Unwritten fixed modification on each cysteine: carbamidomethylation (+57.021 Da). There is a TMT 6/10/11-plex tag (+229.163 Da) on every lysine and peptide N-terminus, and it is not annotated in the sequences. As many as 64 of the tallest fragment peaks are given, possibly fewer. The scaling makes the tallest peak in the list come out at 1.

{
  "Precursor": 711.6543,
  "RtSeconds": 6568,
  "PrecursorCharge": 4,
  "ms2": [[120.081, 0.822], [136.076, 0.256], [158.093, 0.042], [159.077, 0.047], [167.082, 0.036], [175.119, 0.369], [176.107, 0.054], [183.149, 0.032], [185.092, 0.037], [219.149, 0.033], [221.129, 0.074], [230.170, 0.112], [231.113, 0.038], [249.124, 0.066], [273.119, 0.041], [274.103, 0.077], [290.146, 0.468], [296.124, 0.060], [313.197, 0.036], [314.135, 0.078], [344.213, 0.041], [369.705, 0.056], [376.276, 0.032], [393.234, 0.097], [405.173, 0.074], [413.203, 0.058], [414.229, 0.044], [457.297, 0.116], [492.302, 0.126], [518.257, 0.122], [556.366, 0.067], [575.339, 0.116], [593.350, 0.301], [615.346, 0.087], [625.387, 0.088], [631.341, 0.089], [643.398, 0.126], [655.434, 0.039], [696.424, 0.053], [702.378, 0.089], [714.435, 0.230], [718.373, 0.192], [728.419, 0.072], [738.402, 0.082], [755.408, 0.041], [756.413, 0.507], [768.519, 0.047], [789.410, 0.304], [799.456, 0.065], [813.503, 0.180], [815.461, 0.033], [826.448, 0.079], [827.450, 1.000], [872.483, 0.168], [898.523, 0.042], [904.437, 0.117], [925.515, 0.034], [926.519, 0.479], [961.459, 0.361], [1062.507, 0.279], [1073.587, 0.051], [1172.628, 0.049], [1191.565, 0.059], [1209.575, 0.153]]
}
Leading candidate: NLVSAVPSEVFSVLGSGVGLSPETLR
Confidence in the match: fairly high
Elemental formula: C124[13C]4H212N31[15N]O40
Calculated monoisotopic mass: 2842.5643 Da
Mass error: +8.4 ppm
Backbone bonds with an ion: 12 of 25
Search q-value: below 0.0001
Taxon: Synechococcus elongatus
Residues whose order the peaks leave open: P7-L14, G15-V18, P22-L25
Peak labels: y1 +R at 175.119, y5 at 615.346, y6 +S at 702.378, y7 +L at 815.461, y8 +G at 872.483, y12 at 1172.628, b1 +N at 344.213, b2 +L at 457.297, b3 +V at 556.366, b4 +S at 643.398, b5 +A at 714.435, b6 +V at 813.503, y1-17 at 158.093, b4-18 at 625.387, b5-18 at 696.424, int. PSE-18 at 296.124, int. PSE at 314.135, int. VPSE at 413.203, F immonium at 120.081, cleaved tag at 230.170
Likely co-fragmented peptide: YVTYAVFTGDASILDDR [z=3] - y2 at 290.146, y3 at 405.173, b2 at 492.302, y4 at 518.257, b3 at 593.350, y5 at 631.341, y6 at 718.373, b4 at 756.413, y7 at 789.410, b5 at 827.450, y8 at 904.437, b6 at 926.519, y9 at 961.459, y10 at 1062.507, b7 at 1073.587, y11 at 1209.575

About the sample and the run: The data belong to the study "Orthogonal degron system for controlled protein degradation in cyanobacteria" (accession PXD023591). Organism(s): Synechococcus elongatus PCC 7942 = FACHB-805. Recorded for this sample: strain: PCC 7942; method: TMT labelling, nanoLC-MS/MS Q Exactive HF-X, HCD DDA; mixed conditions: uninduced, 2 h induced, 4 h induced degron system (3 replicates each). Digestion was done with trypsin.